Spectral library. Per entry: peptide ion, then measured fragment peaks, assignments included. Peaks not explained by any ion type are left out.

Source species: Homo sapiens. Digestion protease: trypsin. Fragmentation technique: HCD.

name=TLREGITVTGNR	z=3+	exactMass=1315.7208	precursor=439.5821
870.506 ... 6 <b8>
842.510 ... 6 <a8>
771.436 ... 29 <b7>
753.426 ... 30 <b7-H2O>
743.441 ... 9 <a7>
670.389 ... 31 <b6>
647.347 ... 18 <y6>
642.394 ... 22 <a6>
557.305 ... 22 <b5>
551.803 ... 5 <y10(2+)>
546.300 ... 32 <y5>
539.294 ... 3 <b5-H2O>
528.290 ... 3 <y5-H2O>
447.231 ... 100 <y4>
430.204 ... 5 <y4-NH3>
386.221 ... 3 <b7(2+)>
377.216 ... 4 <b7-H2O(2+)>
371.241 ... 4 <b3>
346.184 ... 32 <y3>
329.157 ... 4 <y3-NH3>
272.136 ... 4 <y2-NH3>
224.120 ... 4 <y4(2+)>
201.124 ... 6 <int(TV)>
187.145 ... 9 <a2>
175.119 ... 11 <y1>
173.129 ... 19 <int(TV-CO)>
How sure: 99%

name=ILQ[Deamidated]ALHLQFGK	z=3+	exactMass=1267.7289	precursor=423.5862
1042.564 ... 16 <y9>
913.524 ... 51 <y8>
842.488 ... 33 <y7>
729.403 ... 94 <y6>
677.395 ... 14 <b6>
592.346 ... 81 <y5>
578.329 ... 80 <y10(2+)>
521.788 ... 62 <y9(2+)>
479.262 ... 37 <y4>
462.235 ... 24 <y4-NH3>
461.252 ... 12 <y4-H2O>
457.266 ... 42 <y8(2+)>
451.229 ... 16 <int(Q[Deamidated]ALH)>
421.748 ... 29 <y7(2+)>
365.206 ... 78 <y6(2+)>
351.202 ... 54 <y3>
322.187 ... 17 <int(ALH)>
314.171 ... 42 <int(LQ[Deamidated]A)>
251.150 ... 50 <int(LH)>
243.134 ... 48 <int(LQ[Deamidated])>
227.175 ... 24 <b2>
223.155 ... 17 <int(LH-CO)>
215.139 ... 39 <int(LQ[Deamidated]-CO)>
204.134 ... 41 <y2>
201.087 ... 22 <int(Q[Deamidated]A)>
199.180 ... 100 <a2>
186.124 ... 11 <y2-H2O>
How sure: 99%

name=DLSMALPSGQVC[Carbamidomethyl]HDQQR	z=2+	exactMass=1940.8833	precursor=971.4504
1495.701 ... 6 <y13>
1424.658 ... 10 <y12>
1311.588 ... 100 <y11>
1294.560 ... 3 <y11-NH3>
1214.538 ... 7 <y10>
1127.510 ... 6 <y9>
942.405 ... 5 <y7>
857.407 ... 2 <y15(2+)>
843.355 ... 7 <y6>
712.838 ... 7 <y12(2+)>
683.321 ... 2 <y5>
656.299 ... 24 <y11(2+)>
546.260 ... 3 <y4>
518.228 ... 21 <b5>
500.215 ... 7 <b5-H2O>
490.235 ... 3 <a5>
447.190 ... 6 <b4>
431.236 ... 8 <y3>
429.180 ... 3 <b4-H2O>
403.200 ... 2 <int(LSMA)>
316.151 ... 9 <b3>
298.141 ... 10 <b3-H2O>
290.116 ... 7 <int(SMA)>
229.119 ... 6 <b2>
219.080 ... 3 <int(SM)>
201.124 ... 2 <a2>
175.119 ... 7 <y1>
110.072 ... 2 <imm H>
How sure: 99%